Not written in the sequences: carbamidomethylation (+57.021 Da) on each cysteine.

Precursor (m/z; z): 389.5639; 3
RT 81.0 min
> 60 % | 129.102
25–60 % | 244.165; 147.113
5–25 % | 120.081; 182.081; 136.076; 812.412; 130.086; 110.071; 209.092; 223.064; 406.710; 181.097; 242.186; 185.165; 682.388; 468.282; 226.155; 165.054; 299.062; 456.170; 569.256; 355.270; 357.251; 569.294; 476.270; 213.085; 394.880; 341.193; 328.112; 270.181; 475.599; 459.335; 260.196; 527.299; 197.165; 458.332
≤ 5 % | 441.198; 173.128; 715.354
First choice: IKLPDDQIPK
Conf.: near certain, 99%
Calculated monoisotopic mass: 1165.6707 Da; Mass error: -0.7 ppm; Cleavages seen: 7 of 9; Organism: Homo sapiens; Observed mass: 1165.670 Da; Specificity: one end was not made by the enzyme; Stretches of unproven order: D5-Q7
Identified fragments:
129.102	y1-18
244.165	y2
147.113	y1
812.412	y7
130.086	y1-17
406.710	y7(2+)
242.186	b2
468.282	y4-17
226.155	y2-18
456.170	int PDDQ
569.256	int PDDQI
355.270	b3
357.251	y3
328.112	int PDD
527.299	y9(2+)
441.198	int LPDD
715.354	y6

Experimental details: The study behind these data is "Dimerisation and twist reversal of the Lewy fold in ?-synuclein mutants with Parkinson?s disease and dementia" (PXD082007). Biological source: Homo sapiens. Sample details: material: brain; extract: sarkosyl-insoluble fraction; method: label-free LC-MS/MS, Q Exactive Plus. The proteins were cleaved with trypsin. Peptides were fragmented with HCD.